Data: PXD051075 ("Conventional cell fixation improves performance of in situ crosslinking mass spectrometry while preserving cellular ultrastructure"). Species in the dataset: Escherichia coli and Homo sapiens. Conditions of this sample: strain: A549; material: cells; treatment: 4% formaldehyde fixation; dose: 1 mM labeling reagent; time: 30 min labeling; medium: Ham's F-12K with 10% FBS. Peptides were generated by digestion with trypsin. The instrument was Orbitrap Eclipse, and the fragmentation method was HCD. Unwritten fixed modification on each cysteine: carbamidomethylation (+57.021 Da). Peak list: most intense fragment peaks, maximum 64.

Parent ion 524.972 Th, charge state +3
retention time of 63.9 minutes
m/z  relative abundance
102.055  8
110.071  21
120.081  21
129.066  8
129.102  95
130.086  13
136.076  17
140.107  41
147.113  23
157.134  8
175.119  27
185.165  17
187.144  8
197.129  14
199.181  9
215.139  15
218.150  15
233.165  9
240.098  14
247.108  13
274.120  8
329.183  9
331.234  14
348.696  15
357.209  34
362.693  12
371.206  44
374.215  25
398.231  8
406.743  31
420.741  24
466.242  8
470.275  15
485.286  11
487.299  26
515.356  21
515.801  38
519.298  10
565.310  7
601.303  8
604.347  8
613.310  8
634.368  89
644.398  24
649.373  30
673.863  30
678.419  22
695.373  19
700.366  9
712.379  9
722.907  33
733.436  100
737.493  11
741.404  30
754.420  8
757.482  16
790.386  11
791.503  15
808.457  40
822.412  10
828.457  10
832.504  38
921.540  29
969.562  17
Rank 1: KFSGK[Propionyl]HVVFIAQR (probable)
PTMs: propionylation on K5 | Elemental formula: C74H117N21O17 | Backbone bonds with an ion: 9 of 12 | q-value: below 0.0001 | From protein: Small ribosomal subunit protein eS7 (RPS7, P62081) | Position in protein: 86-98 | Organism: Homo sapiens
Peaks accounted for:
110.071,imm. H
120.081,imm. F
175.119,y1
329.183,internal SGK[Propionyl]
362.693,b6-NH3++
371.206,b6++
374.215,y3
420.741,b7++
466.242,internal SGK[Propionyl]H
470.275,b8++
485.286,y8++
487.299,y4
519.298,precursor-NH3+++
604.347,b5
634.368,y5
649.373,y11++
722.907,y12++
733.436,y6
741.404,b6
832.504,y7
921.540,b8-H2O
969.562,y8